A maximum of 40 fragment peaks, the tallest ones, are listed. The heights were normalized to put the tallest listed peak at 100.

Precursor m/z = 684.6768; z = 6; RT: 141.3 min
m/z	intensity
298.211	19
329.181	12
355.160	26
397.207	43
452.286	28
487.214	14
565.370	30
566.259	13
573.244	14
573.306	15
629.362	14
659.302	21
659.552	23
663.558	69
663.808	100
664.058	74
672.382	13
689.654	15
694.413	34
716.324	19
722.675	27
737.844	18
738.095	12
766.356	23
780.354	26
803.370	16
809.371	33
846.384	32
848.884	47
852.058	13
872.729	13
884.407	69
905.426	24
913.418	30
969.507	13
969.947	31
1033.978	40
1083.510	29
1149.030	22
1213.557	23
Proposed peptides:
  ILAPGIEPFSLQVSPQEMVQEIHQVLMDREDTC(+57.02)HR, probability 99%
PTMs: carbamidomethylation on C33
Theoretical neutral mass: 4102.0074 Da
Share of listed intensity explained: 62%
Backbone bonds with an ion: 17 of 34
Order not fixed by the main ion series: I1-A3, P4-G5, P8-V13, V25-D28, R29-R35
Fragment assignments: 487.21 (y7(2+)); 716.32 (y11(2+)); 780.35 (y12(2+)); 848.88 (y13(2+)); 566.26 (y13(3+)); 905.43 (y14(2+)); 969.95 (y15(2+)); 1033.98 (y16(2+)); 689.65 (y16(3+)); 1083.51 (y17(2+)); 722.68 (y17(3+)); 1149.03 (y18(2+)); 766.36 (y18(3+)); 1213.56 (y19(2+)); 809.37 (y19(3+)); 852.06 (y20(3+)); 884.41 (y21(3+)); 913.42 (y22(3+)); 298.21 (b3); 452.29 (b5); 565.37 (b6); 694.41 (b7); 329.18 (int(SLQ)); 355.16 (int(PQE)); 397.21 (int(PGIE)); 573.31 (int(PFSLQ))

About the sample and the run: Organisms in this study: Homo sapiens and Mus musculus. The proteins had been digested by trypsin. Spectra were acquired on Q Exactive.